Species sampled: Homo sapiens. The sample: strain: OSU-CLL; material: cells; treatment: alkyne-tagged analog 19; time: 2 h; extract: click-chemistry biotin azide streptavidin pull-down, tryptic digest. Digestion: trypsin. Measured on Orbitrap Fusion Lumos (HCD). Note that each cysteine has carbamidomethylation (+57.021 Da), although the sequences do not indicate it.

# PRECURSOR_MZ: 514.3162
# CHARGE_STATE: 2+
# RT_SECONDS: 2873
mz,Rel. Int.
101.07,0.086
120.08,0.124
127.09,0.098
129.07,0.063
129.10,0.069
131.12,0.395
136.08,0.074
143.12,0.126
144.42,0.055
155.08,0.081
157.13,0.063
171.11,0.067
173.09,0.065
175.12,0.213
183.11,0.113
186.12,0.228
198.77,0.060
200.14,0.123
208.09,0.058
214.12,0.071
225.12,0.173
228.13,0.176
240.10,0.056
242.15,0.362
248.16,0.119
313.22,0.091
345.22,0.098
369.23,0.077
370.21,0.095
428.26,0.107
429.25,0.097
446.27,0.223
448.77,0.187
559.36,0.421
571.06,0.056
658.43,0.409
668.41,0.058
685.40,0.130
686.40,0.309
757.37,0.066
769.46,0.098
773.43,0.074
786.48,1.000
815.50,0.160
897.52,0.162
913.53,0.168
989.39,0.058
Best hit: LQQVLTGLR, probability 99%
Mods: none
Monoisotopic mass: 1026.6186 Da
Bonds covered: 6 of 8
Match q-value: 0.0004
Neutral mass: 1026.618 Da
Order not fixed by the main ion series: L1-Q2, G7-L8
Assignments: 175.12: y1+, 345.22: y3+, 446.27: y4+, 559.36: y5+, 658.43: y6+, 786.48: y7+, 242.15: b2+, 370.21: b3+, 428.26: y4-H2O+, 769.46: y7-NH3+, 897.52: y8-NH3+, 448.77: y8-H2O++, 225.12: b2-NH3+, 143.12: internal GL-CO, 171.11: internal GL, 200.14: internal QV-CO, 228.13: internal QV, 101.07: Imm-Q